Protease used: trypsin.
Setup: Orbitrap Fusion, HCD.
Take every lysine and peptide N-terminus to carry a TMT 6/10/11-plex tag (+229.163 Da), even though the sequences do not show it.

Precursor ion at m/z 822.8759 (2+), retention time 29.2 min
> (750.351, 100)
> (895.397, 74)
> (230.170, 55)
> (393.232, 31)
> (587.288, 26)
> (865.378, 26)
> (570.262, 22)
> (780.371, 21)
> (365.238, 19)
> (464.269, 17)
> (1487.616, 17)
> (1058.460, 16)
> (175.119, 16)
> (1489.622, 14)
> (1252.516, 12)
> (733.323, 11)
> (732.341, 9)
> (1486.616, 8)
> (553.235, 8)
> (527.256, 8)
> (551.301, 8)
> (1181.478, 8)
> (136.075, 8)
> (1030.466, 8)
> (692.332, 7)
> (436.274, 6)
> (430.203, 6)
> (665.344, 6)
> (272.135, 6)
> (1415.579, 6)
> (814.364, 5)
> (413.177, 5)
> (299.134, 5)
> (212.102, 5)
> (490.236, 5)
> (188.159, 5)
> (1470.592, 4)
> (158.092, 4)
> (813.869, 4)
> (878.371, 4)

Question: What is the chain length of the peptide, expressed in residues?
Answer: The peptide is 13 residues long.

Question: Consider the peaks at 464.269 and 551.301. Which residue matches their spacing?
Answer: A residue mass of 87.032, that of serine (S), matches the observed gap of 87.032.

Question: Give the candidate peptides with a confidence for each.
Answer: YASNDDYPGGSNR
Match confidence: firm

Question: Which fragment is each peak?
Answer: 175.12 [y1] | 490.24 [y5] | 587.29 [y6] | 750.35 [y7] | 865.38 [y8] | 1181.48 [y11] | 1252.52 [y12] | 393.23 [b1] | 464.27 [b2] | 551.30 [b3] | 665.34 [b4] | 780.37 [b5] | 895.40 [b6] | 1058.46 [b7] | 158.09 [y1-17] | 272.14 [y2-17] | 570.26 [y6-17] | 732.34 [y7-18] | 733.32 [y7-17] | 878.37 [b6-17] | 365.24 [a1] | 436.27 [a2] | 1030.47 [a7] | 813.87 [precursor-18(2+)] | 814.36 [precursor-17(2+)] | 212.10 [int. PGG] | 299.13 [int. PGGS] | 413.18 [int. PGGSN] | 136.08 [immonium Y] | 230.17 [cleaved tag]

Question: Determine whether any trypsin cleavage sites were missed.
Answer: Zero.